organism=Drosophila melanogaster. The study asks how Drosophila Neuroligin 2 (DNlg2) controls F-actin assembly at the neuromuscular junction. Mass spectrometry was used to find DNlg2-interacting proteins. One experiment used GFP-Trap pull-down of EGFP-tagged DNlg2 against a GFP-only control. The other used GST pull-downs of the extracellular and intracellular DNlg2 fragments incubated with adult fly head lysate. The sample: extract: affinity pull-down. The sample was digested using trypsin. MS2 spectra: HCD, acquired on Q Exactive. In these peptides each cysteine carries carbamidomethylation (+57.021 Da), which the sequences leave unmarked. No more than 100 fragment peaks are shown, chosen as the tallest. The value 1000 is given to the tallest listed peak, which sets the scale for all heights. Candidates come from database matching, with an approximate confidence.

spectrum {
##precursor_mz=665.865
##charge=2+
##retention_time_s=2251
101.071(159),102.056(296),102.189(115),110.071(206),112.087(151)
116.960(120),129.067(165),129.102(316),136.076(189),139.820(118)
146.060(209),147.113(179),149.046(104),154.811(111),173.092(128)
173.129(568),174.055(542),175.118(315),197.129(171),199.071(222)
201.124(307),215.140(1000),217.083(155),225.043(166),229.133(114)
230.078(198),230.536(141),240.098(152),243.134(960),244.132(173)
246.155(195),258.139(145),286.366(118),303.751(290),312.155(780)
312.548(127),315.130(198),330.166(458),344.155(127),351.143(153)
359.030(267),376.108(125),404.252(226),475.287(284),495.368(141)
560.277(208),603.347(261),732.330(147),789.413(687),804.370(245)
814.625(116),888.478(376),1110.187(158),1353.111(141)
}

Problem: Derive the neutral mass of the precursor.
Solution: By the relation M = (m/z − 1.00728) × 2, M is 1329.715 Da.

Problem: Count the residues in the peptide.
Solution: Its length is 13 residues.

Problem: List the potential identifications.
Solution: IESIVGEQAGSIK, confident

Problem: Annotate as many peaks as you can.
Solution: 101.071 [imm. Q]; 102.056 [imm. E]; 129.102 [y1-H2O]; 147.113 [y1]; 215.140 [a2]; 243.134 [b2]; 312.155 [b3-H2O]; 315.130 [internal-GEQ]; 330.166 [b3]; 344.155 [internal-QAGS]; 404.252 [y4]; 475.287 [y5]; 603.347 [y6]; 789.413 [y8]; 888.478 [y9]

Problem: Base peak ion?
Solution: Peak m/z 215.140 -> a2: the first 2 residues (IE), charge 1+, minus CO.